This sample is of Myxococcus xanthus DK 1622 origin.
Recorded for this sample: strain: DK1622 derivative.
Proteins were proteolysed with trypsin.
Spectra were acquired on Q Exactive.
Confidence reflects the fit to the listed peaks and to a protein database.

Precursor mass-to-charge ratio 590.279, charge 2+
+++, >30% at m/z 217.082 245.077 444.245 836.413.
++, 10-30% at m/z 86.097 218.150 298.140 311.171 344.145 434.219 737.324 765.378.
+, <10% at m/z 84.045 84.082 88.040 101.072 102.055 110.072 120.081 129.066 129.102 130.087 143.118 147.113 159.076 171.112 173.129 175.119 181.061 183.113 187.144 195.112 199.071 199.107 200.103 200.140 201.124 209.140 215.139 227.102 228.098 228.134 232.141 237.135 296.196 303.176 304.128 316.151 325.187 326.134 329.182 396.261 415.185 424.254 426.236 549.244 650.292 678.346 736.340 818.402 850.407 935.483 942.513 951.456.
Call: DEVASSFPEAK - 99%
Modified residues: none
Formula: C51H78N12O20
Matched intensity: 67%
Taxon: Myxococcus xanthus
Marked peaks: immonium E-18 = 84.05, immonium K-17 = 84.08, a1 = 88.04, immonium E = 102.06, immonium F = 120.08, y1-18 = 129.10, y1-17 = 130.09, internal VA-28 = 143.12, y1 = 147.11, internal AS = 159.08, internal VA = 171.11, internal PE-28 = 199.11, y2-18 = 200.14, y2-17 = 201.12, a2 = 217.08, y2 = 218.15, internal PE = 227.10, b2 = 245.08, internal PEA = 298.14, a3 = 316.15, b3-18 = 326.13, y3-18 = 329.18, b3 = 344.15, b4 = 415.19, y4-18 = 426.24, y4 = 444.25, y6 = 678.35, y7 = 765.38, y8-18 = 818.40, y8 = 836.41, y9 = 935.48